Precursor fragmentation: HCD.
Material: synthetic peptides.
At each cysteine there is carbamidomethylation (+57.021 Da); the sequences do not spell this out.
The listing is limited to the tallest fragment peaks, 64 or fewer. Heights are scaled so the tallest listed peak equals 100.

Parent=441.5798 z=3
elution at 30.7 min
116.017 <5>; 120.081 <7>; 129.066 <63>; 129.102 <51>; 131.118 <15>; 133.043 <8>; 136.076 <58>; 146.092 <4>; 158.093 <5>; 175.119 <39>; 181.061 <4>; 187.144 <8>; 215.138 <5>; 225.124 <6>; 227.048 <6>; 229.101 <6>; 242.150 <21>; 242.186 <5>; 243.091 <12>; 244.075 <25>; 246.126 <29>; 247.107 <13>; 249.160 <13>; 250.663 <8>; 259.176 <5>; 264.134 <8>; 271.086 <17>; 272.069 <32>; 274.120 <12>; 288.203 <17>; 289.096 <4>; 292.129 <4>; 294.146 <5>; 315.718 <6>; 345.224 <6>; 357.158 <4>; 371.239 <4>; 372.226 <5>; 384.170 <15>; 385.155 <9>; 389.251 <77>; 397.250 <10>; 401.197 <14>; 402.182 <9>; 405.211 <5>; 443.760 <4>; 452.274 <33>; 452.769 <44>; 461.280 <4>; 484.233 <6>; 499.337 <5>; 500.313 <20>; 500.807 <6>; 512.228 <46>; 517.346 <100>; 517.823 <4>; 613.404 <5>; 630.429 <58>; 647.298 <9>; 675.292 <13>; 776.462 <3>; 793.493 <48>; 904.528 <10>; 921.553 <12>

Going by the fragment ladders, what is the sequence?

Charge 3+ and m/z 441.5798 put the neutral mass of the precursor at 1321.718 Da.

y ions, from the C-terminus, starting at water plus a proton (19.018):
y1 175.119: +156.101 = R
y2 288.203: +113.084 = L/I
y3 389.251: +101.048 = T
y4 517.346: +128.095 = K
y5 630.429: +113.083 = L/I
y6 793.493: +163.064 = Y
y7 921.553: +128.060 = Q
From the final y ion to the whole peptide (MH+): 401.17 = a gap, not read here

For the b series, read from the N-terminus and start from a proton (1.007):
b2 289.096: +288.089 = a gap that fits C(+57.02) + Q (order open)
b3 402.182: +113.086 = L/I

These singly charged ions give only part of the sequence: (288.089 Da)LQYLKTLR. L is written for L/I.

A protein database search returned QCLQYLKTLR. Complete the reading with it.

Gap 288.089 -> QC(+57.02) (288.089)
The whole peptide comes to 1321.718 Da, against 1321.718 measured.

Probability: 99%
Peak assignments: 175.12 = y1, 288.20 = y2, 389.25 = y3, 517.35 = y4, 259.18 = y4++, 630.43 = y5, 315.72 = y5++, 793.49 = y6, 397.25 = y6++, 921.55 = y7, 461.28 = y7++, 517.82 = y8++, 289.10 = b2, 402.18 = b3, 158.09 = y1-NH3, 371.24 = y3-H2O, 372.23 = y3-NH3, 499.34 = y4-H2O, 250.66 = y4-NH3++, 613.40 = y5-NH3, 776.46 = y6-NH3, 904.53 = y7-NH3, 452.27 = y7-H2O++, 452.77 = y7-NH3++, 271.09 = b2-H2O, 272.07 = b2-NH3, 384.17 = b3-H2O, 385.16 = b3-NH3, 512.23 = b4-H2O, 675.29 = b5-H2O, 187.14 = int TL-CO, 215.14 = int TL, 242.15 = int LQ, 242.19 = int LK, 246.13 = int CL-CO, 264.13 = int QY-CO, 274.12 = int CL, 292.13 = int QY, 405.21 = int LQY, 133.04 = immonium C(cam), 136.08 = immonium Y